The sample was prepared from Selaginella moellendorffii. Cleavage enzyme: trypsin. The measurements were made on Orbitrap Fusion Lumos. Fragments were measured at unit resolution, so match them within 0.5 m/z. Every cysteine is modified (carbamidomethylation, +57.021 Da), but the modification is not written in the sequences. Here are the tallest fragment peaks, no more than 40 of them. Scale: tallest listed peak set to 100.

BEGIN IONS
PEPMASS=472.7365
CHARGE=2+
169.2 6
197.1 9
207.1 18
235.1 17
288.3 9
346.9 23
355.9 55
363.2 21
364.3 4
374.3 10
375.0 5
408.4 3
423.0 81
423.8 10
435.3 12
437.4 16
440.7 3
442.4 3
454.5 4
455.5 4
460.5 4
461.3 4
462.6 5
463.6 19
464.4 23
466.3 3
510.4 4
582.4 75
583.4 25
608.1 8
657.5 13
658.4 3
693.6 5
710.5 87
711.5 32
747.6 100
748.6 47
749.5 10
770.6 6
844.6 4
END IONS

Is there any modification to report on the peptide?
Yes, as follows: oxidation on M5.

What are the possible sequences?
#1 AYQFM(+15.99)LR, probability 99%

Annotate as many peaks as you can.
288.3 = y2 | 435.3 = y3 | 582.4 = y4 | 710.5 = y5 | 355.9 = y5++ | 437.4 = y6++ | 235.1 = b2 | 363.2 = b3 | 510.4 = b4 | 657.5 = b5 | 770.6 = b6 | 207.1 = a2 | 463.6 = p-H2O++ | 364.3 = b3 isotope | 583.4 = y4 isotope | 658.4 = b5 isotope | 711.5 = y5 isotope

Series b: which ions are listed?
b2, b3, b4, b5 and b6.

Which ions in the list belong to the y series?
y2, y3, y4, y5 and y6.

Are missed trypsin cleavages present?
No missed cleavages.

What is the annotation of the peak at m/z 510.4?
m/z 510.4 = b4; the first 4 residues (AYQF), charge 1+.